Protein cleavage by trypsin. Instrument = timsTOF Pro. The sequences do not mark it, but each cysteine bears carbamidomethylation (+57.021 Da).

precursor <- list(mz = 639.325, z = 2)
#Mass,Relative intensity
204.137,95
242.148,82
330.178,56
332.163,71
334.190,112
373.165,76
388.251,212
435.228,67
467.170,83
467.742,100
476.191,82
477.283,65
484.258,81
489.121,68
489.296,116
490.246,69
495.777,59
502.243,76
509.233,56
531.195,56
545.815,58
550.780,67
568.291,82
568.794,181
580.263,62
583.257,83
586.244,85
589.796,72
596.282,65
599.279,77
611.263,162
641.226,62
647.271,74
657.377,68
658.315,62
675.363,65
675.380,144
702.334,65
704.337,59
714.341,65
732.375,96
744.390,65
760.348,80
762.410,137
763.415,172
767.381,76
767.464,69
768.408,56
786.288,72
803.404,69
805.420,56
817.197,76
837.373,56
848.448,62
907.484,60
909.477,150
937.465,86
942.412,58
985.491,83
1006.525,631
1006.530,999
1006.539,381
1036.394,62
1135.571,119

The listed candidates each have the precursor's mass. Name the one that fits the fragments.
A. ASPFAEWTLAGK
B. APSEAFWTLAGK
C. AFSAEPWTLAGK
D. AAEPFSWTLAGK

D - AAEPFSWTLAGK. Compare the matched b and y ions: 4 for A, 4 for B, 4 for C and 9 for D.

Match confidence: 99%
Peak assignments: 204.137 y2; 242.148 internal LAG; 388.251 y4; 489.296 y5; 568.291 y10 2+; 657.377 y6-H2O; 675.380 y6; 744.390 y7-H2O; 762.410 y7; 909.477 y8; 1006.539 y9; 1135.571 y10